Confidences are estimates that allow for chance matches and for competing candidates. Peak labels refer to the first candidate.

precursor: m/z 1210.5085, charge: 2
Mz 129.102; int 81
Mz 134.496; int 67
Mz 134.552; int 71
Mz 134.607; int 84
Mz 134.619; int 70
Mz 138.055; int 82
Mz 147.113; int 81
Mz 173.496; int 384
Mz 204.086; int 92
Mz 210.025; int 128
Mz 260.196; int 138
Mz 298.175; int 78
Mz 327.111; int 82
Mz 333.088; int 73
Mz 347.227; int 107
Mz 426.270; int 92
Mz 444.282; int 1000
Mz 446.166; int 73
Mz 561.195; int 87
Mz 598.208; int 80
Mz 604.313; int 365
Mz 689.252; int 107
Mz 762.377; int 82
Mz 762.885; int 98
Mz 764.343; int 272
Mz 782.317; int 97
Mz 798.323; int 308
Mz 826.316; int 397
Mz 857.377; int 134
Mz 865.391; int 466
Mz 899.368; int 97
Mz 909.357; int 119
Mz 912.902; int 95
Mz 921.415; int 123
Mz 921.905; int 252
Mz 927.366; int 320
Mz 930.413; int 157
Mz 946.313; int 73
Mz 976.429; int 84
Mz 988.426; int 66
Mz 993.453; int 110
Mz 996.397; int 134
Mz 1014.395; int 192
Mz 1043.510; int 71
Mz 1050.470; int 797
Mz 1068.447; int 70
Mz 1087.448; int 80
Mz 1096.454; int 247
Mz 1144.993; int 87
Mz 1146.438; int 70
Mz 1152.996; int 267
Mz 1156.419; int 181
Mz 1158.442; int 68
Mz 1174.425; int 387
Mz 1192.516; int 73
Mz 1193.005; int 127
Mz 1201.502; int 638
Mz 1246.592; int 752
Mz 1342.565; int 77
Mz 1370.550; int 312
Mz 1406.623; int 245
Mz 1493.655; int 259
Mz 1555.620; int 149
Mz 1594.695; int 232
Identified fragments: 147.11 [y1], 260.20 [y2], 347.23 [y3], 444.28 [y4], 604.31 [y5], 764.34 [y6], 865.39 [y7], 993.45 [y8], 1050.47 [y9], 1246.59 [y11], 1406.62 [y12], 1493.66 [y13], 1594.70 [y14], 930.41 [y16++], 1096.45 [y19++], 1153.00 [y20++], 446.17 [b4], 561.20 [b5], 689.25 [b6], 826.32 [b7], 927.37 [b8], 1014.40 [b9], 1174.43 [b10], 1370.55 [b12], 1555.62 [b14], 129.10 [y1-H2O], 426.27 [y4-H2O], 976.43 [y8-NH3], 857.38 [y15-H2O++], 921.42 [y16-H2O++], 921.91 [y16-NH3++], 1087.45 [y19-H2O++], 909.36 [b8-H2O], 1156.42 [b10-H2O], 798.32 [a7], 899.37 [a8], 1201.50 [prec-H2O++], 298.18 [internal PSL], 333.09 [internal GC(+57.02)D]
Candidate peptides:
- DIGC(+57.02)DQHTSC(+57.02)PVGQTC(+57.02)C(+57.02)PSLK (very strong, 99%)
PTMs: carbamidomethylation on C4, carbamidomethylation on C10, carbamidomethylation on C16 and carbamidomethylation on C17
Calculated monoisotopic mass: 2419.0025 Da
Mass error: -0.0 ppm
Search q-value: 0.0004

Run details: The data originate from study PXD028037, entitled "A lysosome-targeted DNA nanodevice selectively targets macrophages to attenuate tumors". Sample species: Mus musculus. Cells lysed in 4% sodium deoxycholate, reduced with DTT, alkylated with iodoacetamide, trypsin digested overnight, SDC removed by TFA precipitation, desalted on Oasis HLB µElution plate; LC-MS/MS on Orbitrap Fusion Lumos. Protein cleavage by trypsin. MS2 spectra: HCD, acquired on Orbitrap Fusion Lumos.